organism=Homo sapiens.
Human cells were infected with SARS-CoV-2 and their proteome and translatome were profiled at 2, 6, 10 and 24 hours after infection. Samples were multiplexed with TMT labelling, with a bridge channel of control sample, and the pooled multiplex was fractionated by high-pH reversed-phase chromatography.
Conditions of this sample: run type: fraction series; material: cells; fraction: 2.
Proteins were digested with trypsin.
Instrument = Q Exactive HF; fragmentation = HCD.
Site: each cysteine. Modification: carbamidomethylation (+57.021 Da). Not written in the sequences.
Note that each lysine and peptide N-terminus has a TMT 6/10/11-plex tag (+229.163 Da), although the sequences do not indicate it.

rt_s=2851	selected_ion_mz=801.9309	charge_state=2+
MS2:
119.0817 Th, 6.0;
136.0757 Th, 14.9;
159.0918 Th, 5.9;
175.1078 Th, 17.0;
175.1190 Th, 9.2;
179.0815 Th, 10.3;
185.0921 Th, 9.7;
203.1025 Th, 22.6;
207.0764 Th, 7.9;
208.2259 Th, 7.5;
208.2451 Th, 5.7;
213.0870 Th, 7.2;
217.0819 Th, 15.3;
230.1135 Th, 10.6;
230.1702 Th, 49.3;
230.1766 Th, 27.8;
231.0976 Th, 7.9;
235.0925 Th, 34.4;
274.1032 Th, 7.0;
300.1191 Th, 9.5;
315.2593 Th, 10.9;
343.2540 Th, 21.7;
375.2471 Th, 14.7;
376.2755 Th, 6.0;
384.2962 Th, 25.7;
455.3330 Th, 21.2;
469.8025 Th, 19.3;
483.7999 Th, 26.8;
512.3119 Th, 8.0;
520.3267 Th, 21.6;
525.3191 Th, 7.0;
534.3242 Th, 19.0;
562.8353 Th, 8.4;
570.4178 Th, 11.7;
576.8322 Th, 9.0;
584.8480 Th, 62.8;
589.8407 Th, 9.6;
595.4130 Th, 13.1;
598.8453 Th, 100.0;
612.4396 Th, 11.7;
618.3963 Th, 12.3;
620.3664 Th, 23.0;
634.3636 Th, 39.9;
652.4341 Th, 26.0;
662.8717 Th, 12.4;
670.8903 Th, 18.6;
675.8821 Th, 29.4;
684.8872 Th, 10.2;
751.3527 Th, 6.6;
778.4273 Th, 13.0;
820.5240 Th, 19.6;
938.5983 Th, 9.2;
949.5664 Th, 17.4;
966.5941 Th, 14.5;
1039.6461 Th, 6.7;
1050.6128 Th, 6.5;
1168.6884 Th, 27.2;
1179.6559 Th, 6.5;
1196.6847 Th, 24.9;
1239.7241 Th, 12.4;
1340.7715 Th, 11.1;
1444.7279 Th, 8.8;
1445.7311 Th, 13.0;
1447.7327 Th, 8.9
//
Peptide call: LIRGPAETEATTD
Estimated confidence: 99%
Mods: only the fixed ones; Monoisotopic mass: 1601.8464 Da; Matched intensity: 56%; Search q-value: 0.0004; Species: Homo sapiens; Measured neutral mass: 1601.847 Da
Peaks accounted for: 175.11 TT-CO internal, 185.09 TT-H2O internal, 203.10 TT internal, 213.09 ET-H2O internal, 217.08 y2-H2O, 230.17 intact tag, 231.10 ET internal, 235.09 y2, 315.26 a1, 343.25 b1, 483.80 b7++, 525.32 b8-H2O++, 534.32 b8++, 589.84 b9-H2O++, 595.41 b3-NH3, 598.85 b9++, 612.44 b3, 634.36 b10++, 652.43 b4-NH3, 675.88 b11-H2O++, 684.89 b11++, 820.52 b6-NH3, 938.60 a7, 949.57 b7-NH3, 966.59 b7, 1050.61 b8-NH3, 1168.69 a9, 1179.66 b9-NH3, 1196.68 b9